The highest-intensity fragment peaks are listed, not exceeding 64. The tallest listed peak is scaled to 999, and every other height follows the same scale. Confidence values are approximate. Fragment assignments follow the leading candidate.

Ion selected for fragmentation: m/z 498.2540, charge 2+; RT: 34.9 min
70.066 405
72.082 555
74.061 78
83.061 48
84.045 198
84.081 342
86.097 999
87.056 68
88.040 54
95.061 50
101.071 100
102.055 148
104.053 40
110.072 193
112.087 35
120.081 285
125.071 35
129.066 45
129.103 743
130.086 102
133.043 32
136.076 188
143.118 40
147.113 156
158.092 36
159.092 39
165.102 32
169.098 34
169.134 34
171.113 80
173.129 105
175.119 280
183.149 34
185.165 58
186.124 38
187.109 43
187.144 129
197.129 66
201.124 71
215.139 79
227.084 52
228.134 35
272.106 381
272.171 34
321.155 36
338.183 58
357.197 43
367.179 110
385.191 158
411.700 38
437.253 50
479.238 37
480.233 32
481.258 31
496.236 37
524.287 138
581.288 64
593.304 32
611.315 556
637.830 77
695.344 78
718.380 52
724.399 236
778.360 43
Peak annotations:
72.082 immonium V
84.081 immonium K-NH3
86.097 immonium L/I
112.087 immonium R-NH3
136.076 immonium Y
158.092 y1-NH3
169.098 int. SV-H2O
173.129 int. IS-CO
175.119 y1
187.109 int. SV
201.124 int. IS
272.106 b2
321.155 y2-NH3
338.183 y2
357.197 a3
367.179 b3-H2O
385.191 b3
437.253 y3
524.287 y4
593.304 y5-H2O
611.315 y5
724.399 y6
Best candidate: C(+39.99)KISSVYR - likely, 75%
Precursor neutral mass: 994.493 Da

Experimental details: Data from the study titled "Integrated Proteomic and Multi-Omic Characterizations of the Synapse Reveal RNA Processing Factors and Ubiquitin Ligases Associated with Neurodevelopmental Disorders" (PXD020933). Organisms in this study: Homo sapiens and Mus musculus. PSD fractionation (sucrose/Triton/deoxycholate) or antibody immunoprecipitation from cortex lysate; SDS-PAGE, gel slices trypsin-digested, peptides extracted, stage-tip desalting; nanoLC (EASY-nLC1200) on Q Exactive Plus Orbitrap. The sample: strain: hiPSC-derived induced neurons; material: induced neurons; time: 3 weeks; extract: postsynaptic density fraction. Protein digestion was performed with trypsin. The spectra were recorded with HCD fragmentation.